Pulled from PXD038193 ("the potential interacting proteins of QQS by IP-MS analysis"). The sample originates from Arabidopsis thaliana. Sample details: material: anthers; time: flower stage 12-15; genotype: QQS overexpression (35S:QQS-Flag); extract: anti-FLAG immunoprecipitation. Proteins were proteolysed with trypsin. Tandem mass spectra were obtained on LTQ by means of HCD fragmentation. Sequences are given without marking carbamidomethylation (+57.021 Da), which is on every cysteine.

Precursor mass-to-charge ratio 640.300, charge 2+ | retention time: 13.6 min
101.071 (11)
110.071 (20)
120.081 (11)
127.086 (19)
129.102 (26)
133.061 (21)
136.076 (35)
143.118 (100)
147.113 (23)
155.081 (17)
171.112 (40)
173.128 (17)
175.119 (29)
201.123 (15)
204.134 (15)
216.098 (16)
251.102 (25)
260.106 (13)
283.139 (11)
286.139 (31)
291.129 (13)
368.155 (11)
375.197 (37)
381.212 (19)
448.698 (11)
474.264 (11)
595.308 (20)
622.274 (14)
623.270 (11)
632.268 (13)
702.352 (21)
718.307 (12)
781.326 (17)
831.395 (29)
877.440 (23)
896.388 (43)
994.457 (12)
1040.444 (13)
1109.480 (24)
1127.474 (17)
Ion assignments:
129.102,y1-H2O
136.076,imm. Y
143.118,a2
147.113,y1
171.112,b2
204.134,y2
286.139,b3
375.197,y4
474.264,y5
702.352,y7
831.395,y8
994.457,y9
1109.480,y10
Best match: GIDYENNVGNGK [secure, 99%]
Modifications: none
Elemental formula: C53H82N16O21
Calculated monoisotopic mass: 1278.5840 Da
Share of listed intensity explained: 47%
Bonds covered: 8 of 11
Neutral mass: 1278.585 Da
Peptide ends: one end was not made by the enzyme
Residues the ladder does not order: G1-I2, G9-N10